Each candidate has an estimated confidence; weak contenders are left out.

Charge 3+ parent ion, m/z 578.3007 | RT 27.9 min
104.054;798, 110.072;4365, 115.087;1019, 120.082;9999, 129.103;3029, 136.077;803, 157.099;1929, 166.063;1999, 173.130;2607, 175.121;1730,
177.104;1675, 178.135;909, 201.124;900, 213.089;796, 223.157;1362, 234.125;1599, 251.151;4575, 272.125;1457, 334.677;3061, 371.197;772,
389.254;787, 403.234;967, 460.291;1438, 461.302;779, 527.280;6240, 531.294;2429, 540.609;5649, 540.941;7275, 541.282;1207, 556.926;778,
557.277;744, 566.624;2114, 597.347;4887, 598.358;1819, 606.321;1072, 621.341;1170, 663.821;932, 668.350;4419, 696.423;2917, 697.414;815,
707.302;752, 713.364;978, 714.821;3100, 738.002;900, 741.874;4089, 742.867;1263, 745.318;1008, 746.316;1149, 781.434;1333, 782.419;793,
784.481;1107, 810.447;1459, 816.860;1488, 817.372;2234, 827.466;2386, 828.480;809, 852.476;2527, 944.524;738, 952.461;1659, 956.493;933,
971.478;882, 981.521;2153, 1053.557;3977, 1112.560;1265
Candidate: LHGVDVMEALHQVER (prob. 99%)
Theoretical neutral mass: 1731.8726 Da | Precursor error: +4.4 ppm | Matched intensity: 42% | From protein: Chemotaxis protein CheR (C3Y92_04150, A0A4P6HIU2) | Residues: 783-797 | Neutral mass: 1731.880 Da | Residues whose order the peaks leave open: V13-E14
Fragment ions: immonium M (104.054); immonium H (110.072); y1 (175.121); a2 (223.157); b2 (251.151); GVD internal (272.125); y5++ (334.677); GVDV internal (371.197); y3 (403.234); y4 (531.294); y14+++ (540.609); y14+++ 13C (540.941); y10++ (606.321); b6 (621.341); y11++ (663.821); y5 (668.350); y12++ (713.364); y13++ (741.874); y6 (781.434); y7 (852.476); b9 (952.461); y8 (981.521); y9 (1112.560)

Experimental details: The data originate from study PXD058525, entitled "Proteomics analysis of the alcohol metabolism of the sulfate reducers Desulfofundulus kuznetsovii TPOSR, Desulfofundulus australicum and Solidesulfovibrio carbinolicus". Sample details: material: cells; genotype: wild type; treatment: electron donor: ethanol; dose: 20 mM; medium: sulfate basal medium with cobalt and vitamin B12; time: mid-exponential phase. The proteins had been digested by trypsin. Instrument = Orbitrap Exploris 480; fragmentation = HCD.